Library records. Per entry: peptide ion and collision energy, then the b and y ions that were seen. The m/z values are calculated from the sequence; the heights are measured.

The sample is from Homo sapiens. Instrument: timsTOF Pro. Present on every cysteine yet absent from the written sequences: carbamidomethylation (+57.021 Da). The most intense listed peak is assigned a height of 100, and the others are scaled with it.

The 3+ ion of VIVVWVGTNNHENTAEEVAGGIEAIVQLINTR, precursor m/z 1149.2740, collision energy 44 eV
[276.167, 81] <y(2)>; [312.228, 100] <b(3)>; [390.210, 99] <y(3)>; [411.297, 59] <b(4)>; [503.294, 40] <y(4)>;
[597.376, 52] <b(5)>; [616.378, 64] <y(5)>; [635.380, 62] <y(11)++>; [744.436, 12] <y(6)>; [753.466, 9] <b(7)>;
[843.505, 24] <y(7)>; [882.439, 37] <b(16)++>; [956.589, 38] <y(8)>; [996.495, 39] <b(18)++>; [1027.626, 31] <y(9)>;
[1032.013, 69] <b(19)++>; [1089.035, 93] <b(21)++>; [1145.577, 86] <b(22)++>; [1156.668, 55] <y(10)>; [1210.098, 24] <b(23)++>;
[1245.617, 19] <b(24)++>; [1302.159, 67] <b(25)++>; [1326.774, 82] <y(12)>; [1351.693, 53] <b(26)++>; [1375.689, 11] <y(26)++>;
[1383.795, 33] <y(13)>; [1425.223, 61] <y(27)++>; [1454.833, 21] <y(14)>; [1462.744, 27] <b(13)>; [1518.263, 48] <y(28)++>;
[1528.806, 29] <b(29)++>; [1585.828, 31] <b(30)++>

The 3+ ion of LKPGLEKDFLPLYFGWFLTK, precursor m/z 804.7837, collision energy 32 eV
[449.745, 33] <y(7)++>; [508.313, 55] <y(4)>; [514.792, 85] <b(9)++>; [571.334, 84] <b(10)++>; [619.861, 50] <b(11)++>;
[636.345, 48] <y(10)++>; [676.403, 74] <b(12)++>; [694.392, 100] <y(5)>; [751.414, 10] <y(6)>; [757.935, 22] <b(13)++>;
[766.482, 56] <b(7)>; [881.509, 35] <b(8)>; [898.482, 39] <y(7)>; [952.503, 66] <y(15)++>; [1009.045, 29] <y(16)++>;
[1028.578, 22] <b(9)>; [1061.546, 10] <y(8)>; [1083.095, 41] <b(18)++>; [1086.082, 77] <y(18)++>; [1133.619, 31] <b(19)++>;
[1141.662, 26] <b(10)>; [1174.630, 20] <y(9)>; [1271.682, 10] <y(10)>

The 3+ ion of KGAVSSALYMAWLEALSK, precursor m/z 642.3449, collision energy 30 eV
[347.229, 100] <y(3)>; [356.229, 11] <b(4)>; [418.266, 19] <y(4)>; [439.243, 59] <b(9)++>; [530.293, 38] <b(6)>;
[547.309, 33] <y(5)>; [601.330, 60] <b(7)>; [660.393, 72] <y(6)>; [689.863, 33] <b(13)++>; [714.414, 42] <b(8)>;
[754.384, 47] <b(14)++>; [789.903, 21] <b(15)++>; [846.445, 28] <b(16)++>; [846.472, 96] <y(7)>; [877.478, 45] <b(9)>;
[917.509, 55] <y(8)>; [1008.518, 46] <b(10)>; [1048.550, 48] <y(9)>; [1079.555, 75] <b(11)>; [1211.613, 41] <y(10)>;
[1265.635, 19] <b(12)>